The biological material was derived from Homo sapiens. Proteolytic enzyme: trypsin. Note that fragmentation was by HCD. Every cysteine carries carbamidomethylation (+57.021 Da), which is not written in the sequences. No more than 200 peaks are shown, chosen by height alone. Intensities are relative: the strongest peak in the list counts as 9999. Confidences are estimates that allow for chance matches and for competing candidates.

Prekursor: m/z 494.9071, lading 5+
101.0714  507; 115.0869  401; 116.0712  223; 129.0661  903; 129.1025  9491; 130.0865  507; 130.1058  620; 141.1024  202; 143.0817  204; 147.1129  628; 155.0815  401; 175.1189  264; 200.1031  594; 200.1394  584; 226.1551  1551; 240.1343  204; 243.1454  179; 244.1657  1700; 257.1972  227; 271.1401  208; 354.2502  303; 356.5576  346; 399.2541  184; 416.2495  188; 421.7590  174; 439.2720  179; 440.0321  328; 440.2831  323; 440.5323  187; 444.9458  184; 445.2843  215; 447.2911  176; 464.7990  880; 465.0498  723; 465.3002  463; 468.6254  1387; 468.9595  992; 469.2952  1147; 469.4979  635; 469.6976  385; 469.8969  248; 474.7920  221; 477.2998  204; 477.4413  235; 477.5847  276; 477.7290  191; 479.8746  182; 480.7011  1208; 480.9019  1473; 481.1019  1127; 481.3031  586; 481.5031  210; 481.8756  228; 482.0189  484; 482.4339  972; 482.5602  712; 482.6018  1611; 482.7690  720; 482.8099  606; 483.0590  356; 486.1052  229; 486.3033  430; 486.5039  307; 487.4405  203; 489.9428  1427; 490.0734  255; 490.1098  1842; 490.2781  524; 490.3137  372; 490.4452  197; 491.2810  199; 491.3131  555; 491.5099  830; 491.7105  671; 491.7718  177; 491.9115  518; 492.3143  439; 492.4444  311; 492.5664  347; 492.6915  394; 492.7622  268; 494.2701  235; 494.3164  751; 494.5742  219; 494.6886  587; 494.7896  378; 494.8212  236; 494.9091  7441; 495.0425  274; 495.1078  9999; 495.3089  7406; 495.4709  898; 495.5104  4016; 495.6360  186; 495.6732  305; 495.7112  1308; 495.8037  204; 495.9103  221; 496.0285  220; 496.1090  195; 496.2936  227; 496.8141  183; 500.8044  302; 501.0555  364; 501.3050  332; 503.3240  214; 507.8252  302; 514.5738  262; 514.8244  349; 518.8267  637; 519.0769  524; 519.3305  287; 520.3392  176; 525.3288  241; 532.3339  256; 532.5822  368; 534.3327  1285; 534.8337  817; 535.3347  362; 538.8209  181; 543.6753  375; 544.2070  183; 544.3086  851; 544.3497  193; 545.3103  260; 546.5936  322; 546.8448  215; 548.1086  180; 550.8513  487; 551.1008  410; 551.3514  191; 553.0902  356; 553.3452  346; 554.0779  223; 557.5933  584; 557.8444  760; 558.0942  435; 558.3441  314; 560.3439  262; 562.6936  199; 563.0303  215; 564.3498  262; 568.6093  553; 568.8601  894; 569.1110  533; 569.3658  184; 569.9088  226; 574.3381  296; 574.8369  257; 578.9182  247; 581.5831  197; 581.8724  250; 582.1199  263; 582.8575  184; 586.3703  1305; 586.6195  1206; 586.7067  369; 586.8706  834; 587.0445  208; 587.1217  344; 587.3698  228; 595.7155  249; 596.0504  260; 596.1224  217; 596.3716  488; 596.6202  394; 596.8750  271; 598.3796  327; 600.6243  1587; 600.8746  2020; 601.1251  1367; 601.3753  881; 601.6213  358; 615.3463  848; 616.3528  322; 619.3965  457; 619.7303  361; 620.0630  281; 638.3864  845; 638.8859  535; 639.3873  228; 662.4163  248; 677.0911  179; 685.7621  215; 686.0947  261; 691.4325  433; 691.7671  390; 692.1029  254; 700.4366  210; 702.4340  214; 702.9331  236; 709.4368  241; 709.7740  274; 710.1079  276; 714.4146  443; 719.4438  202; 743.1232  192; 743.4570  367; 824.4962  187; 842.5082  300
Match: AGAAKPRKPAGAAKKPKKVAGAATPK 0.99
Modified residues: none | Calculated monoisotopic mass: 2469.5020 Da | Error: -1.2 ppm | Bonds covered: 20 of 25 | Protein's organism: Homo sapiens | Observed mass: 2469.499 Da | Order not shown by the fragments: P6-K8, G11-A12, P16-K17, G21-A22
Annotation: y1 147.1129 | y2 244.1657 | y4 416.2495 | y6 544.3086 | y7 615.3463 | y8 714.4146 | y9 842.5082 | y9++ 421.7590 | y11++ 534.3327 | y11+++ 356.5576 | y12++ 598.3796 | y12+++ 399.2541 | y18+++ 564.3498 | y21+++ 691.4325 | y24^5 469.2952 | y25^5 480.7011 | b2 129.0661 | b3 200.1031 | b4 271.1401 | b9++ 439.2720 | b10++ 474.7920 | b12++ 538.8209 | b13++ 574.3381 | b14++ 638.3864 | b15++ 702.4340 | b15+++ 468.6254 | b17+++ 543.6753 | b18+++ 586.3703 | b19+++ 619.3965 | b22+++ 685.7621 | b23+++ 709.4368 | b24+++ 743.1232 | y1-H2O 129.1025 | y1-NH3 130.0865 | y2-H2O 226.1551 | y9-H2O 824.4962 | y11-H2O++ 525.3288 | b6-NH3++ 240.1343 | a2 101.0714 | a4 243.1454 | precursor^5 494.9091 | int(KKP) 354.2502 | y1-H2O M+1 130.1058 | b15+++ M+1 468.9595 | y24^5 M+1 469.4979 | y24^5 M+2 469.6976 | y24^5 M+3 469.8969 | y25^5 M+1 480.9019 | y25^5 M+2 481.1019 | y25^5 M+3 481.3031 | precursor^5 M+1 495.1078 | precursor^5 M+2 495.3089 | precursor^5 M+3 495.5104 | y11++ M+1 534.8337 | y11++ M+2 535.3347 | y6 M+1 545.3103 | b13++ M+1 574.8369 | b18+++ M+1 586.7067 | b18+++ M+2 587.0445 | y7 M+1 616.3528 | b19+++ M+1 619.7303 | b19+++ M+2 620.0630 | b14++ M+1 638.8859 | b14++ M+2 639.3873 | b22+++ M+1 686.0947 | y21+++ M+1 691.7671 | y21+++ M+2 692.1029 | b15++ M+1 702.9331 | b23+++ M+1 709.7740 | b23+++ M+2 710.1079 | b24+++ M+1 743.4570